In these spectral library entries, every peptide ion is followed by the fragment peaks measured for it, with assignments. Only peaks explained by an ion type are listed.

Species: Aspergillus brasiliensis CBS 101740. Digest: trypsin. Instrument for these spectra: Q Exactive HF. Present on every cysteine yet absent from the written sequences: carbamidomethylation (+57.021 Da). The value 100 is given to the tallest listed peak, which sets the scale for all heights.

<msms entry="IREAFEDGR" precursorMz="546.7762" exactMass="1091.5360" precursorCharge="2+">
<mz>86.10 112.09 120.08 158.09 173.05 175.12 215.11 232.14 253.17 270.19 347.16 382.21 399.24 453.24 470.27 476.21 481.72 490.23 537.77 538.26 617.34 623.28 694.32 718.39 746.38 805.35 823.36 861.41 918.43 962.43</mz>
<rel_int>19 6 2 8 2 12 8 100 16 6 8 2 3 2 2 2 3 3 4 7 4 4 7 4 9 2 16 46 3 5</rel_int>
<label>"immonium L/I" "immonium R-NH3" "immonium F" "y1-NH3" "int. DG" "y1" "y2-NH3" "y2" "b2-NH3" "b2" "y3" "b3-NH3" "b3" "b4-NH3" "b4" "y4" "y8-NH3^2" "y8^2" "p-H2O^2" "p-NH3^2" "b5" "y5" "y6" "a6" "b6" "y7-H2O" "y7" "b7" "b8" "y8-NH3"</label>
</msms>
Confidence: 99%

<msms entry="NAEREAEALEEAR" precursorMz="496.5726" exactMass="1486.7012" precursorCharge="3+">
<mz>158.09 175.12 246.16 375.20 504.24 617.31 651.81 687.34 688.35 800.34 871.38</mz>
<rel_int>38 100 87 56 92 39 39 44 45 36 47</rel_int>
<label>"a2" "y1" "y2" "y3" "y4" "y5" "y11^2" "y12^2" "y6" "b7" "b8"</label>
</msms>
Confidence: 99%

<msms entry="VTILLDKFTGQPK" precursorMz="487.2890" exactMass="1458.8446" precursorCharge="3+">
<mz>120.08 129.10 147.11 173.13 183.11 201.12 244.16 517.29 573.82 630.37 677.36 805.45 920.48 1033.56</mz>
<rel_int>30 100 39 38 24 45 69 26 72 25 35 46 44 50</rel_int>
<label>"immonium F" "y1-H2O" "y1" "a2" "b2-H2O" "b2" "y2" "y9^2" "y10^2" "y11^2" "y6" "y7" "y8" "y9"</label>
</msms>
Confidence: 99%